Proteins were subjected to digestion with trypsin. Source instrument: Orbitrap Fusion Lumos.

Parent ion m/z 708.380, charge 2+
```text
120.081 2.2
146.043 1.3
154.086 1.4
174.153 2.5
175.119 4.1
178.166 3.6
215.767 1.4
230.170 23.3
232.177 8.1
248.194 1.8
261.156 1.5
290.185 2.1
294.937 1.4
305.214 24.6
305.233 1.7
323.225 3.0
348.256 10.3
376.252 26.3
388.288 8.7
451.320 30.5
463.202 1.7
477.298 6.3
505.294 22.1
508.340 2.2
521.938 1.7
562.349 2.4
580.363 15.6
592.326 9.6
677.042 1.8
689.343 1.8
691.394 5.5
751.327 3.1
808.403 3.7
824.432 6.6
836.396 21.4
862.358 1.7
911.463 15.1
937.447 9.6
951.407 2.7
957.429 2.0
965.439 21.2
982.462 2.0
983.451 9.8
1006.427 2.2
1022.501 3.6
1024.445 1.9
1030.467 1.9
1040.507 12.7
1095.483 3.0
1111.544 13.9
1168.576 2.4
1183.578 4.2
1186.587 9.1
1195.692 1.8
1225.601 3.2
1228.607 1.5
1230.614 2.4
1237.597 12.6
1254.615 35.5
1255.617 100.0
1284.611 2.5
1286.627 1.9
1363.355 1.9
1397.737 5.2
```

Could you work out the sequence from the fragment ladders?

The precursor m/z of 708.380 at charge 2+ translates to a neutral mass of 1414.745 Da.

y ladder as read from the C-terminus, with water plus a proton (19.018) as the base:
y1 451.320: +432.302 = K(+304.21)
y2 580.363: +129.043 = E
y4 824.432: +244.069 = possibly D + E, or M(+15.99) + P (order not shown)
y5 911.463: +87.031 = S
y6 1040.507: +129.044 = E
Mass difference, last y ion to MH+: 375.25 = A with the terminal +304.21

b series, reading in from the N-terminus, initial value a proton (1.007):
b1 376.252: +375.245 = A with the terminal +304.21
b2 505.294: +129.042 = E
b3 592.326: +87.032 = S
b5 836.396: +244.070 = possibly D + E, or M(+15.99) + P (order not shown)
b6 965.439: +129.043 = E
What is left from the last b ion to MH+ less water: 432.30 = K(+304.21)

Result: [TMTpro]-AES[gap 244.070]EK[TMTpro], incomplete where a mass is shown.

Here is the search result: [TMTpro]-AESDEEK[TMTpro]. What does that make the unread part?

DE accounts for the 244.070 gap (calc. 244.070).
Peptide mass: 1414.744 Da (calculated).

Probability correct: 0.95
Fragment ions: tag ion at 305.214, a1+ at 348.256, b1+ at 376.252, y1+ at 451.320, a2+ at 477.298, b2+ at 505.294, y2-H2O+ at 562.349, y2+ at 580.363, b3+ at 592.326, b4-H2O+ at 689.343, y3-H2O+ at 691.394, a5+ at 808.403, y4+ at 824.432, b5+ at 836.396, y5+ at 911.463, a6+ at 937.447, b6+ at 965.439, y6-H2O+ at 1022.501, y6+ at 1040.507